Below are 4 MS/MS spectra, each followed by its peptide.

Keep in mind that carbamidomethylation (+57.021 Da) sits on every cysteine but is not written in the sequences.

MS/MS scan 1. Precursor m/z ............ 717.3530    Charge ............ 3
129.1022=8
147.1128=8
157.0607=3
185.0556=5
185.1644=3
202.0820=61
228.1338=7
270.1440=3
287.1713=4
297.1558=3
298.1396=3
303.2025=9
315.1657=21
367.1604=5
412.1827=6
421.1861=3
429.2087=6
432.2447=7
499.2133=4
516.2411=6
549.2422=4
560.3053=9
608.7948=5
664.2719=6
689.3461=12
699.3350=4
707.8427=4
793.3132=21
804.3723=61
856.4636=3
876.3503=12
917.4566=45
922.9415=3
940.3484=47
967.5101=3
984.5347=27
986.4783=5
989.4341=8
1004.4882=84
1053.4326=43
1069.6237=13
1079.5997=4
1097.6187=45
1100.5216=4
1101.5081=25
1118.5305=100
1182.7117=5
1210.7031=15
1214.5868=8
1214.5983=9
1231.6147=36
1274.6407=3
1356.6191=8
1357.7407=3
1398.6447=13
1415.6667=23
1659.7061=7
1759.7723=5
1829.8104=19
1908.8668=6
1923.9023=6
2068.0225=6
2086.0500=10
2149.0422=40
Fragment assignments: 129.1022 is y1-H2O, 147.1128 is y1, 421.1861 is y3, 549.2422 is y4, 664.2719 is y5, 793.3132 is y6, 876.3503 is y7-CH4SO, 940.3484 is y7, 967.5101 is b8-NH3, 984.5347 is b8, 989.4341 is y8-CH4SO, 1053.4326 is y8, 1069.6237 is a9, 1079.5997 is b9-H2O, 1097.6187 is b9, 1182.7117 is a10, 1210.7031 is b10, 1357.7407 is b11, 1908.8668 is y15
Proposed peptide: LKKLEEDQIIM(ox)EDQNCK
Est. probability: 99%

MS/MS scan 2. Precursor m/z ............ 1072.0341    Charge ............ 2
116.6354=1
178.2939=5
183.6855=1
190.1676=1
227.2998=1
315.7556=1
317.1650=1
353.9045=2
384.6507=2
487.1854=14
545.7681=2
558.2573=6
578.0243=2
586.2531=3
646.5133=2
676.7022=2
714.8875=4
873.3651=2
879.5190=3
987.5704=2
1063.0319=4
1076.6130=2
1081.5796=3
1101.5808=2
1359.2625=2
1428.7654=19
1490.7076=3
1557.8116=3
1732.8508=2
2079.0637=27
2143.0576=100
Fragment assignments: 487.1854 is b4, 558.2573 is a5, 586.2531 is b5, 714.8875 is y12++, 879.5190 is y7, 1063.0319 is parent-H2O++, 1081.5796 is y9, 1428.7654 is y12, 1490.7076 is b13, 1557.8116 is y13, 1732.8508 is b15, 2143.0576 is parent
Proposed peptide: (pyro)-QLM(ox)DVEPIHSDILLETYK
Est. probability: 90%

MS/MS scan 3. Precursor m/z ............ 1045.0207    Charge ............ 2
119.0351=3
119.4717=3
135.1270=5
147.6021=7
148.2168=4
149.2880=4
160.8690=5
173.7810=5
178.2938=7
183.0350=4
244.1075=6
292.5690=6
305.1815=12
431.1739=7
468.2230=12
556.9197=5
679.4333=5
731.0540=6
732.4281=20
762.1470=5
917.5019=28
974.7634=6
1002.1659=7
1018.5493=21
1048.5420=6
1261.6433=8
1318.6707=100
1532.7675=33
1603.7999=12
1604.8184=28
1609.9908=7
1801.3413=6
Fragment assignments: 244.1075 is int. GW, 305.1815 is y3, 468.2230 is b4-H2O, 732.4281 is y8, 917.5019 is y10, 1018.5493 is y11, 1261.6433 is y13, 1318.6707 is y14, 1532.7675 is y16, 1603.7999 is y17
Proposed peptide: EIGWADVGGWTGQGGSILGTK
Est. probability: 90%

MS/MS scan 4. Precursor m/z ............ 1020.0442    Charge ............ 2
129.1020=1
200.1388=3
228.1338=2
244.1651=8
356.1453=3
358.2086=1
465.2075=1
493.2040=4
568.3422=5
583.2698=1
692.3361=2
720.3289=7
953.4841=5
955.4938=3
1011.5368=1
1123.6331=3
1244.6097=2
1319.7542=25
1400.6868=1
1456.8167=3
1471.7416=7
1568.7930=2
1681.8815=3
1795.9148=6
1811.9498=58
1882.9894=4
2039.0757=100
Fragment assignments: 129.1020 is y1-H2O, 200.1388 is a2, 228.1338 is b2, 244.1651 is y2, 358.2086 is y3, 1011.5368 is parent-NH3++, 1244.6097 is y11, 1681.8815 is b15, 1795.9148 is b16, 1811.9498 is y16, 2039.0757 is parent
Proposed peptide: QVKLVNIRNDDITDGNPK
Est. probability: 90%

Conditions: Derived from Mus musculus. The study identifies proteins interacting with the coinhibitory receptor PD-1 in primary mouse CD4+ effector T cells by affinity purification of endogenously Twin-Strep-tagged PD-1 followed by mass spectrometry. Cells from PD-1-OST knock-in mice and from wild-type control mice were left unstimulated or treated with pervanadate for 2, 5 or 15 min, in three independent biological replicates. Cleaved with trypsin. The instrument was Orbitrap Fusion Lumos. Charge deconvolution was applied to those fragments whose charge was readable.